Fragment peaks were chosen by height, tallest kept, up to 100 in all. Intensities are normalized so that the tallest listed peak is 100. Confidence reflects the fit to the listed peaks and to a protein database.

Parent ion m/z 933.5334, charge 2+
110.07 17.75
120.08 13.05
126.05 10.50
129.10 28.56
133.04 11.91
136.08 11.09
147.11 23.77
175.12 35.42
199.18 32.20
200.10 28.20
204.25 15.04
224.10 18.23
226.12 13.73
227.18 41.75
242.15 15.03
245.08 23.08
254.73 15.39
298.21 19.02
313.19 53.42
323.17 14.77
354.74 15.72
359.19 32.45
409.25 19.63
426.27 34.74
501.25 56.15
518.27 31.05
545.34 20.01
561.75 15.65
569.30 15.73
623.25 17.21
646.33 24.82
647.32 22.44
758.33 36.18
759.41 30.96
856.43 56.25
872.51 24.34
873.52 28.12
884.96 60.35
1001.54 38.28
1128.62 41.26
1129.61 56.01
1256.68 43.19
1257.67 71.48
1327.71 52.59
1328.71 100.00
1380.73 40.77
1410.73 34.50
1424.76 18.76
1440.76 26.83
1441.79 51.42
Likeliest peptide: ILAQLAQQQLLQNQTR 99%
PTMs: none
Molecular formula: C80H140N26O25
From protein: Glycine cleavage T-protein (Aminomethyl transferase) domain-containing protein (TGME49_237470, S8GDT8)
Species: Toxoplasma gondii
Neutral mass: 1865.052 Da
Order not shown by the fragments: N13-T15
Annotation: 501.25 -> y4-NH3+; 313.19 -> int LAQ; 1327.71 -> y11+; 1256.68 -> y10+; 227.18 -> b2+; 1128.62 -> y9+; 175.12 -> y1+; 426.27 -> b4+; 199.18 -> a2+; 518.27 -> y4+; 759.41 -> y6+; 646.33 -> y5+; 872.51 -> y7+; 409.25 -> b4-NH3+; 298.21 -> b3+

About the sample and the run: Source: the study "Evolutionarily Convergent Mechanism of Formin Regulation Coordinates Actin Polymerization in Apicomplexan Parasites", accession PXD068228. The sample was sourced from Toxoplasma gondii ME49. Sample details: strain: ME49; extract: in-gel tryptic digest. Enzyme used for proteolysis: trypsin. Mass spectrometer used: Orbitrap Eclipse.